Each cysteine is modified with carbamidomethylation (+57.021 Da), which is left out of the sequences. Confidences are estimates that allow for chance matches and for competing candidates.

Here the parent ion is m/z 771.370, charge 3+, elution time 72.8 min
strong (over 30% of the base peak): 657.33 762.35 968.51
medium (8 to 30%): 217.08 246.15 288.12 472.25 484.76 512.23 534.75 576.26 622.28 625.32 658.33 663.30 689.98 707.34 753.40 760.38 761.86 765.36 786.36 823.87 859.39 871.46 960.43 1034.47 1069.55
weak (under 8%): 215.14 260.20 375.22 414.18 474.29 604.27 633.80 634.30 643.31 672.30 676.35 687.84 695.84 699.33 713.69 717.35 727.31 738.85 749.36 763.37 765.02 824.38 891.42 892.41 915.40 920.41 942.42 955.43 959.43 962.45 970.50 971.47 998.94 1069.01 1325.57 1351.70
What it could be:
  SSPVNNHHSPGQ(deam)TPTLGQPEAR 25%
  SSPVNNHHSPGQTPTLGQPEAR picked at isotope +1 20%
  SSPVNN(deam)HHSPGQTPTLGQPEAR 20%
  SSPVN(deam)NHHSPGQTPTLGQPEAR 20%
Measured neutral mass: 2311.088 Da
Ion assignments (best match):
968.51: y9
657.33: y6
472.25: y4
484.76: y9++
1069.55: y10
288.12: int. GQ(deam)T
765.36: p-H2O+++
871.46: y8
246.15: y2
622.28: b12++
960.43: b9
699.33: int. PVNNHH
962.45: y18-H2O++
942.42: b9-H2O

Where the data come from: Sample origin: Homo sapiens. Peptide fragmentation: HCD.